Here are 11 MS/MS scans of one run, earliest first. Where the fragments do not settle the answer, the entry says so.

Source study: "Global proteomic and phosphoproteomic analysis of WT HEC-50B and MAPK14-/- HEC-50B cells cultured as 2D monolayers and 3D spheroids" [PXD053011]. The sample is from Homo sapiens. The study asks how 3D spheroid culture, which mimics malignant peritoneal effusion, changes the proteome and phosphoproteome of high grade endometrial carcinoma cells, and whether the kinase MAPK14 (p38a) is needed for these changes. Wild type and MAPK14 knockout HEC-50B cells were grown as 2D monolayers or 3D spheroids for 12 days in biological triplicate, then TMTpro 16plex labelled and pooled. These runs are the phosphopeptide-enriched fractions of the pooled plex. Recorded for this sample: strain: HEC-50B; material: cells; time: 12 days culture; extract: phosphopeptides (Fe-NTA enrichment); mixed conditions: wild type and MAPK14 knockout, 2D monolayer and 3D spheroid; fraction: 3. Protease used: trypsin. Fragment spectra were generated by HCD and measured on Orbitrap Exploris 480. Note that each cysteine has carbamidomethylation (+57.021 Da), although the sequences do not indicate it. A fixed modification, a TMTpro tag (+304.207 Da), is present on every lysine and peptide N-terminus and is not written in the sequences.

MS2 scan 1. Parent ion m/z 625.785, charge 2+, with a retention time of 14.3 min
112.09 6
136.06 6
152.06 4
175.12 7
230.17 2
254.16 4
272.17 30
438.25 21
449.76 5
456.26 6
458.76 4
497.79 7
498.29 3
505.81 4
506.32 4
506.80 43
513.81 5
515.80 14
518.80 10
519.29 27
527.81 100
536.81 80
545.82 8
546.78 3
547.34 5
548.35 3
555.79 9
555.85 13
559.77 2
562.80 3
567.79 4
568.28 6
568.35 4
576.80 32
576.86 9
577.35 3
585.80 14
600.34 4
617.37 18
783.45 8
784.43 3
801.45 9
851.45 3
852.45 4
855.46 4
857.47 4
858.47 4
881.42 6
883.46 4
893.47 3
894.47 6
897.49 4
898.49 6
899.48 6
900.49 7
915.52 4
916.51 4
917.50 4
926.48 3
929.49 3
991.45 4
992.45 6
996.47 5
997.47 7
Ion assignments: 175.12 y1 +R, 272.17 y2 +P, 548.35 b2 +SR, 254.16 y2-H2O, 438.25 y4-H3PO4, 617.37 b3-H3PO4, 881.42 b5-H3PO4, 576.80 prec-H3PO4++, 112.09 immonium R-NH3
Putative IDs:
1. SRS[Phospho]PS[Phospho]PR | good, 95%
Stretches of unproven order: S1-R2, S3-S5

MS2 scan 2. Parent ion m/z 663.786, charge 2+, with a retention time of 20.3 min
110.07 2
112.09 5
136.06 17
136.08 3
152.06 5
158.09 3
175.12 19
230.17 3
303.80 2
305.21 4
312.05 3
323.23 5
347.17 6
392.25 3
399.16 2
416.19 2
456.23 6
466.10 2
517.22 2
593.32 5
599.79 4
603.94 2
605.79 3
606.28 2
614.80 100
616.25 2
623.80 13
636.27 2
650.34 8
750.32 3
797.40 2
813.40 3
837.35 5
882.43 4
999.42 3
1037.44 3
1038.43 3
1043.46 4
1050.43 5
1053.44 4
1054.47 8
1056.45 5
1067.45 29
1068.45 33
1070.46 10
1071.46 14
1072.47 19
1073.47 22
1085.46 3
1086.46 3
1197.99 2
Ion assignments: 175.12 y1 +R, 347.17 y3 +GD, 392.25 b1 +S, 593.32 b4 +SGG, 650.34 b5 +G, 813.40 b6 +Y, 158.09 y1-NH3, 416.19 y4-H3PO4, 636.27 y6-H3PO4, 750.32 y8-H3PO4, 837.35 y9-H3PO4, 882.43 b7-H3PO4, 1054.47 b9-H3PO4, 614.80 prec-H3PO4++, 112.09 immonium R-NH3, 136.08 immonium Y, 305.21 intact tag
Putative IDs:
1. SSGGGYS[Phospho]GDR | firm, 99%
Species: Homo sapiens
Stretches of unproven order: S2-G4, G8-D9

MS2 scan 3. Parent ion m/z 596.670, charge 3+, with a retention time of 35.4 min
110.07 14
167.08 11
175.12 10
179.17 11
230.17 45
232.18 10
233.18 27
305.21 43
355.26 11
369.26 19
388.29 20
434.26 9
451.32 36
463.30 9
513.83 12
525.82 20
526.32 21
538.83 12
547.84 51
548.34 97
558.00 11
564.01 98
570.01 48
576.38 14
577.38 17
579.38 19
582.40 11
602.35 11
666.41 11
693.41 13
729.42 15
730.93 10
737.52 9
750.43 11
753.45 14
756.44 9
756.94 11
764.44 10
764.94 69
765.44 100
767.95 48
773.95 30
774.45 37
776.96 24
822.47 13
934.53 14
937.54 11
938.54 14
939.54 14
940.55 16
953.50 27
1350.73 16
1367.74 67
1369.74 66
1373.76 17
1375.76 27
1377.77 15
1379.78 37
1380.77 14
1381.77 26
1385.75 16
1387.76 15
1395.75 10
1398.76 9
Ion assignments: 451.32 y1 +K, 579.38 y3 +GA, 666.41 y4 +S, 753.45 y5 +S, 737.52 b1 +K, 369.26 b1++, 822.47 y6-H3PO4, 953.50 y7-H3PO4, 564.01 prec-H3PO4+++, 305.21 intact tag
Putative IDs:
1. KMS[Phospho]SSGAK | good, 95%
Species: Homo sapiens
Stretches of unproven order: M2-S3, G6-A7

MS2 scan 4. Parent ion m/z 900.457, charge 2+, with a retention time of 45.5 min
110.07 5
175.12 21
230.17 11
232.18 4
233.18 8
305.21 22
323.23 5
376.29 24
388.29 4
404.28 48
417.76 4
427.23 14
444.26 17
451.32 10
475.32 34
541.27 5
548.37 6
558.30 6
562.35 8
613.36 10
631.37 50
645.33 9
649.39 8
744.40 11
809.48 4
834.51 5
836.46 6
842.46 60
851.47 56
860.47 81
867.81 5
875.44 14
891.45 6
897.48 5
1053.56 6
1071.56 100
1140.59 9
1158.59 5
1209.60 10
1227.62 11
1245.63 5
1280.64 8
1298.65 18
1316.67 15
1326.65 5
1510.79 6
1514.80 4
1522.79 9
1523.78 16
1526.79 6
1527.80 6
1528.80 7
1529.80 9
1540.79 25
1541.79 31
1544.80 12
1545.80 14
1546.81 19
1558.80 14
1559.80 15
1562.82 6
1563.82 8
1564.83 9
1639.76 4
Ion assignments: 175.12 y1 +R, 444.26 y4 +PAT, 558.30 y5 +N, 645.33 y6 +S, 744.40 y7 +V, 875.44 y8 +M, 1071.56 y10 +PV, 404.28 b1 +V, 475.32 b2 +A, 562.35 b3 +S, 427.23 y4-NH3, 541.27 y5-NH3, 1053.56 y10-H2O, 1140.59 y11-H3PO4, 1227.62 y12-H3PO4, 1298.65 y13-H3PO4, 631.37 b4-H3PO4, 1527.80 b13-H3PO4, 376.29 a1, 851.47 prec-H3PO4++, 891.45 prec-H2O++, 305.21 intact tag, 1528.80 b13-H3PO4 M+1, 1529.80 b13-H3PO4 M+2
Putative IDs:
1. VASS[Phospho]PVMVSNPATR | firm, 98%
Species: Homo sapiens
Stretches of unproven order: P5-V6, P11-T13

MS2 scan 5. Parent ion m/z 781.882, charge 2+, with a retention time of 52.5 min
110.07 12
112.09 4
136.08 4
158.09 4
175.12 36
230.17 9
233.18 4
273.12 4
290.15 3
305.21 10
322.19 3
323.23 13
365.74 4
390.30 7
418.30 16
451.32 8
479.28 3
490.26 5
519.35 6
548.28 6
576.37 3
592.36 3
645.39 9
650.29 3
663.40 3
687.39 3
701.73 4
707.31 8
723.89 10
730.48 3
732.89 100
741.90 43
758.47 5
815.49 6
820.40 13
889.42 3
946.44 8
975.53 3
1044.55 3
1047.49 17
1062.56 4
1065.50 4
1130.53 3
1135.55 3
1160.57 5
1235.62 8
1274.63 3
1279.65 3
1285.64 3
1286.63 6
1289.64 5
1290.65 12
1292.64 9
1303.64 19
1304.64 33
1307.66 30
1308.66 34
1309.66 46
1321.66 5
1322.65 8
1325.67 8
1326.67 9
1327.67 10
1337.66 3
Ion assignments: 175.12 y1 +R, 290.15 y2 +D, 490.26 y4 +SI, 650.29 y5 +C, 707.31 y6 +G, 820.40 y7 +L, 418.30 b1 +L, 519.35 b2 +T, 576.37 b3 +G, 158.09 y1-NH3, 273.12 y2-NH3, 889.42 y8-H3PO4, 946.44 y9-H3PO4, 1047.49 y10-H3PO4, 645.39 b4-H3PO4, 758.47 b5-H3PO4, 815.49 b6-H3PO4, 975.53 b7-H3PO4, 1062.56 b8-H3PO4, 390.30 a1, 732.89 prec-H3PO4++, 112.09 immonium R-NH3, 305.21 intact tag
Putative IDs:
1. LTGS[Phospho]LGCSIDR | firm, 99%
Species: Homo sapiens
Stretches of unproven order: S8-I9

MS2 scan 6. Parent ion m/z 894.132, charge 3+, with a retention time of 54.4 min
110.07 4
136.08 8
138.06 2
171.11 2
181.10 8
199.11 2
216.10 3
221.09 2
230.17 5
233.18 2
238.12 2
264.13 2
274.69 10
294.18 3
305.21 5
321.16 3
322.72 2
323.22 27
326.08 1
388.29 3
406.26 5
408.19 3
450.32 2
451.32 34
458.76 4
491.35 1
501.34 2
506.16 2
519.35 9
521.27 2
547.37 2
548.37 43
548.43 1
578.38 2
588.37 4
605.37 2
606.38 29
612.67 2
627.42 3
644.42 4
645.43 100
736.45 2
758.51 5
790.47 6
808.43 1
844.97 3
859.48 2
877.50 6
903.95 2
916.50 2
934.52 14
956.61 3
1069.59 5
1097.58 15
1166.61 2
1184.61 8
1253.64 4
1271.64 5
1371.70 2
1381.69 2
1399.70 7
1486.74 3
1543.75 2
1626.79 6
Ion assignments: 451.32 y1 +K, 548.37 y2 +P, 274.69 y2++, 645.43 y3 +P, 323.22 y3++, 758.51 y4 +L, 956.61 y6 +PT, 406.26 b1 +T, 519.35 b2 +L, 606.38 b3 +S, 790.47 b5 +PS, 877.50 b6 +S, 934.52 b7 +G, 1097.58 b8 +Y, 1184.61 b9 +S, 1271.64 b10 +S, 1399.70 b11 +Q, 1486.74 b12 +S, 1543.75 b13 +G, 627.42 y3-H2O, 501.34 b2-H2O, 588.37 b3-H2O, 859.48 b6-H2O, 916.50 b7-H2O, 1166.61 b9-H2O, 1253.64 b10-H2O, 1381.69 b11-H2O, 1626.79 b14-H3PO4, 491.35 a2, 578.38 a3, 1069.59 a8, 1371.70 a11, 171.11 PT-CO internal, 181.10 PT-H2O internal, 199.11 PT internal, 216.10 SQ internal, 221.09 GY internal, 326.08 SGT[Phospho] internal, 136.08 immonium Y, 305.21 intact tag
Putative IDs:
1. TLSPSSGYSSQSGT[Phospho]PTLPPK | good, 95%
Species: Homo sapiens
Stretches of unproven order: P4-S5, P15-T16

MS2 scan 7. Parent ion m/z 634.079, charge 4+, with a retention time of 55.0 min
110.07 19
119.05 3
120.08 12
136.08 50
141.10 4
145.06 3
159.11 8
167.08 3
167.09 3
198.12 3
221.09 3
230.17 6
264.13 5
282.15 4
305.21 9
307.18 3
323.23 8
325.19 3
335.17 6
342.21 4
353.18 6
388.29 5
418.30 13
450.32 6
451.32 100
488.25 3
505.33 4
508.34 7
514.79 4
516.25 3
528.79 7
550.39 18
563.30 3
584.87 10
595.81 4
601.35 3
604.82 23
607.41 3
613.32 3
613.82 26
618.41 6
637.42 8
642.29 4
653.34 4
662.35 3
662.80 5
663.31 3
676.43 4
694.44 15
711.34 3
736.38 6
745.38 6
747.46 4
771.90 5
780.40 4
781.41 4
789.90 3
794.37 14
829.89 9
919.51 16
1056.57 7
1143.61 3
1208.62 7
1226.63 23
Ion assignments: 451.32 y1 +K, 550.39 y2 +V, 637.42 y3 +S, 694.44 y4 +G, 418.30 b1 +L, 505.33 b2 +S, 618.41 b3 +L, 747.46 b4 +E, 919.51 b6 +GD, 1056.57 b7 +H, 528.79 b7++, 1143.61 b8 +S, 662.80 b9++ +T[Phospho], 711.34 b10++ +P, 676.43 y4-H2O, 563.30 b8-H2O++, 1226.63 b9-H3PO4, 613.82 b9-H3PO4++, 662.35 b10-H3PO4++, 794.37 b12-H2O++, 789.90 b13-H3PO4++, 829.89 b13-H2O++, 145.06 GS internal, 221.09 YG internal, 264.13 PPS-H2O internal, 282.15 PPS internal, 353.18 PPSA internal, 516.25 PPSAY internal, 110.07 immonium H, 136.08 immonium Y, 305.21 intact tag
Putative IDs:
1. LSLEGDHST[Phospho]PPSAYGSVK | tentative, 60%
2. LSLEGDHS[Phospho]TPPSAYGSVK | tentative, 40%

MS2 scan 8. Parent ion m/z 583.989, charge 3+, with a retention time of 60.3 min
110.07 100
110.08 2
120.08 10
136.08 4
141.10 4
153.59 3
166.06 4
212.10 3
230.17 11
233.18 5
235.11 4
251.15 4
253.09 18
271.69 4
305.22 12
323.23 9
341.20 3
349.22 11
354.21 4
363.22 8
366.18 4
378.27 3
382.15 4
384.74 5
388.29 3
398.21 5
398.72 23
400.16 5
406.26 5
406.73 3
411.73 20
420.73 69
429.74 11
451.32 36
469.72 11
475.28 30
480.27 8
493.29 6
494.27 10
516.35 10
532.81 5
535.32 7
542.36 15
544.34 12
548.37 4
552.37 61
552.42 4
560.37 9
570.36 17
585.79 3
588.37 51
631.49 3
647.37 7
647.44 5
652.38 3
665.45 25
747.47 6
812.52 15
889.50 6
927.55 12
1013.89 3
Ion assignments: 451.32 y1 +K, 552.37 y2 +T, 665.45 y3 +L, 812.52 y4 +F, 927.55 y5 +D, 532.81 y6++ +H, 406.26 b1 +T, 469.72 b5++, 647.44 y3-H2O, 475.28 b2-H3PO4, 588.37 b3-H3PO4, 363.22 b4-H3PO4++, 420.73 b5-H3PO4++, 494.27 b6-H3PO4++, 378.27 a1, 251.15 IH internal, 253.09 HD internal, 366.18 IHD internal, 400.16 HDF internal, 110.07 immonium H, 120.08 immonium F, 305.22 intact tag
Putative IDs:
1. TS[Phospho]IHDFLTK | firm, 98%
Species: Homo sapiens
Stretches of unproven order: S2-I3

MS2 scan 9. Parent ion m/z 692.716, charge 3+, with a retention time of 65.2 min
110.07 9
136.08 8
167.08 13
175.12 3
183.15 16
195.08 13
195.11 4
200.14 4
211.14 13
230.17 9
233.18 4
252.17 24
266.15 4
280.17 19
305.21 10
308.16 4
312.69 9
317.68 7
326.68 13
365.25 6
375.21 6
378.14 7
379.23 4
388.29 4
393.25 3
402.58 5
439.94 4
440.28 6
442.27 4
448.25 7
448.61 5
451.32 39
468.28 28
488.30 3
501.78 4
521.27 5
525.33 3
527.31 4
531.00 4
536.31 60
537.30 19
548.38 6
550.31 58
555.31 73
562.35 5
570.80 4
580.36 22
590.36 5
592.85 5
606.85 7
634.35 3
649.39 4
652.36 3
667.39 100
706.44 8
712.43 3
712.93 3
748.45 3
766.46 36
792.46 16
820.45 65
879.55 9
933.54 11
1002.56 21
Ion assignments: 451.32 y1 +K, 580.36 y2 +E, 667.39 y3 +S, 766.46 y4 +V, 879.55 y5 +L, 468.28 b1 +Y, 555.31 b2 +S, 652.36 b3 +P, 820.45 b5 +PA, 933.54 b6 +I, 562.35 y2-H2O, 649.39 y3-H2O, 748.45 y4-H2O, 712.43 y11-H3PO4++, 537.30 b2-H2O, 634.35 b3-H2O, 1002.56 b7-H3PO4, 527.31 a2, 792.46 a5, 183.15 PL-CO internal, 195.11 PP internal, 211.14 PL internal, 266.15 PPA internal, 378.14 IS[Phospho]P internal, 379.23 PPAI internal, 136.08 immonium Y, 305.21 intact tag, 712.93 y11-H3PO4++ M+1
Putative IDs:
1. YSPPAIS[Phospho]PLVSEK | firm, 99%
Species: Homo sapiens
Stretches of unproven order: P4-A5, S7-P8

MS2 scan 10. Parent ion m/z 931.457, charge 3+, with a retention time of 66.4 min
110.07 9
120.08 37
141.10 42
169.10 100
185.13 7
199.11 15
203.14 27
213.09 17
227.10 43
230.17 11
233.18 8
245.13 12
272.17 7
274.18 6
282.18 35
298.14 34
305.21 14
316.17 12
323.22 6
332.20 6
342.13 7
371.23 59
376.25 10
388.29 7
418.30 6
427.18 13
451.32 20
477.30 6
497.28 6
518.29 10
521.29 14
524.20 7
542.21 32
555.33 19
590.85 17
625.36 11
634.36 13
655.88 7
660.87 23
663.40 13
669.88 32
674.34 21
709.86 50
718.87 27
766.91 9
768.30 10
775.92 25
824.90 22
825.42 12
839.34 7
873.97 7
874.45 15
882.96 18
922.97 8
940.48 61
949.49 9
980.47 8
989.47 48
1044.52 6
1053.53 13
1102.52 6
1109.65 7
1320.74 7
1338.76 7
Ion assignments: 203.14 y2 +LA, 274.18 y3 +A, 371.23 y4 +P, 518.29 y5 +F, 521.29 b2 +TD, 477.30 b3++ +K, 718.87 b8++, 824.90 b10++ +PD, 874.45 b11++ +V, 989.47 b13++ +DD, 1102.52 b15++ +PE, 185.13 y2-H2O, 1109.65 b5-H3PO4, 555.33 b5-H3PO4++, 590.85 b6-H3PO4++, 634.36 b7-H3PO4++, 674.34 b7-H2O++, 1338.76 b8-H3PO4, 669.88 b8-H3PO4++, 709.86 b8-H2O++, 775.92 b10-H3PO4++, 882.96 b12-H3PO4++, 940.48 b13-H3PO4++, 980.47 b13-H2O++, 1053.53 b15-H3PO4++, 141.10 AP-CO internal, 169.10 AP internal, 199.11 PE-CO internal, 213.09 PD internal, 227.10 PE internal, 245.13 FP internal, 282.18 PAL internal, 298.14 PEA internal, 316.17 AFP internal, 342.13 DPE internal, 427.18 PDVD internal, 542.21 PDVDD internal, 120.08 immonium F, 305.21 intact tag
Putative IDs:
1. TDKSS[Phospho]ASAPDVDDPEAFPALA | tentative, 60%
2. TDKS[Phospho]SASAPDVDDPEAFPALA | speculative, 35%
Species: Homo sapiens

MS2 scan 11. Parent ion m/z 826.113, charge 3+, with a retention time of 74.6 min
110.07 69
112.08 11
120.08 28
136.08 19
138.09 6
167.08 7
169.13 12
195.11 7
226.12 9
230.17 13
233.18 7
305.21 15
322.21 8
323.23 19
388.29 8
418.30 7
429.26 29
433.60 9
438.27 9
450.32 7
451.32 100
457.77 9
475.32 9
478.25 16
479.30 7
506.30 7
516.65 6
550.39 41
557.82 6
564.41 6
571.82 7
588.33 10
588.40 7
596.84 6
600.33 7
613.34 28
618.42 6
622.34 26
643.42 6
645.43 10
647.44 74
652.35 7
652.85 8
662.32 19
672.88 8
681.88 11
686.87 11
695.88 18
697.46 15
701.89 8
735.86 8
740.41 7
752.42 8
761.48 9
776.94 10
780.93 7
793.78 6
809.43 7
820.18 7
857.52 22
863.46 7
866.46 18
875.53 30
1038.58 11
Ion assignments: 451.32 y1 +K, 550.39 y2 +V, 647.44 y3 +P, 761.48 y4 +N, 875.53 y6 +GG, 438.27 y6++, 478.25 b5++, 643.42 b3-H3PO4, 322.21 b3-H3PO4++, 857.52 b5-H3PO4, 429.26 b5-H3PO4++, 457.77 b6-H3PO4++, 506.30 b7-H3PO4++, 571.82 b8-H3PO4++, 622.34 b9-H3PO4++, 662.32 b9-H2O++, 695.88 b10-H3PO4++, 735.86 b10-H2O++, 752.42 b11-H3PO4++, 780.93 b12-H3PO4++, 866.46 b14-H3PO4++, 120.08 immonium F, 305.21 intact tag
Putative IDs:
1. RLS[Phospho]VDGPMTFLGGNPVK | firm, 99%
Species: Homo sapiens
Stretches of unproven order: R1-D5, G6-L11